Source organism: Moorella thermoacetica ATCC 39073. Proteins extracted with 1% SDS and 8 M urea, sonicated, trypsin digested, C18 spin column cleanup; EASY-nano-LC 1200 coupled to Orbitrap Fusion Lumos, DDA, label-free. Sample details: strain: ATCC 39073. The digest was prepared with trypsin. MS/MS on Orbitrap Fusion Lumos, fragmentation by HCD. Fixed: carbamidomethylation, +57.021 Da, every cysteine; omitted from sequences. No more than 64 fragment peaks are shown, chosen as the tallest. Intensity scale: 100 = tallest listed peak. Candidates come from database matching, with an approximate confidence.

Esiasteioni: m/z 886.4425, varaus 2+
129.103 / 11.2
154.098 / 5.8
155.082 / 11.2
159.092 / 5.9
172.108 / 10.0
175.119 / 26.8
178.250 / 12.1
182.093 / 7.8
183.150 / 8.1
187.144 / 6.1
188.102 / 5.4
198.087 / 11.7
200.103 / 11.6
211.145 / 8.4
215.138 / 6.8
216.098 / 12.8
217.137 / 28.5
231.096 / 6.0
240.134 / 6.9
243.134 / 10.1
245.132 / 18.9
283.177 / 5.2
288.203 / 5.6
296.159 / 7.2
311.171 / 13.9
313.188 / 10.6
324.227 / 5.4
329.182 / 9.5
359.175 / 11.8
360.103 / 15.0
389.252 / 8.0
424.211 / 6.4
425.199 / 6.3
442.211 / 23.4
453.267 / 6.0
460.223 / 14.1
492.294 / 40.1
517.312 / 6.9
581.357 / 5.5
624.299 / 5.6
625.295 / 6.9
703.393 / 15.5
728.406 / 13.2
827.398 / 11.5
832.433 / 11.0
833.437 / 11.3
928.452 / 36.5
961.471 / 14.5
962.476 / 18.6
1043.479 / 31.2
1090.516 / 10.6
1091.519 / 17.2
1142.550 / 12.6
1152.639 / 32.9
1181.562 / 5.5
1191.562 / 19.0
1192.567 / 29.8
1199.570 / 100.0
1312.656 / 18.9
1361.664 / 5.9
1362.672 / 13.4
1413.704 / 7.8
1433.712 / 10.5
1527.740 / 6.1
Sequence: MLNTIGVDTGYDFGLR
Certainty: 0.99
Not ruled out: nothing close
Modified residues: none | Molecular formula: C78H122N20O25S | Calculated mass: 1770.8611 Da | Error: +5.3 ppm | Explained intensity: 52% | Cleavages seen: 11 of 15 | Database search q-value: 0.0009 | Neutral mass: 1770.870 Da | Residues the ladder does not order: M1-L2, G10-D12, F13-G14
Interpreted peaks: y1 (175.119); y2 (288.203); y4 (492.294); y7 (827.398); y8 (928.452); y9 (1043.479); y10 (1142.550); y11 (1199.570); y12 (1312.656); y13 (1413.704); y14 (1527.740); b2 (245.132); b3 (359.175); b4 (460.223); y11-H2O (1181.562); b4-H2O (442.211); a2 (217.137); int TI-CO (187.144); int NT-CO (188.102); int NT-H2O (198.087); int TI (215.138); int NT (216.098); int LNT-H2O (311.171); int LNT (329.182)
Likely also present: QALEAEKPLLEAGLTEEEWQTLR (3+, m/z 885.46): b2 (200.103); b3 (313.188); y3 (389.252); y4 (517.312); y5 (703.393); y6 (832.433); y7 (961.471); y8 (1090.516); y9 (1191.562); y11 (1361.664)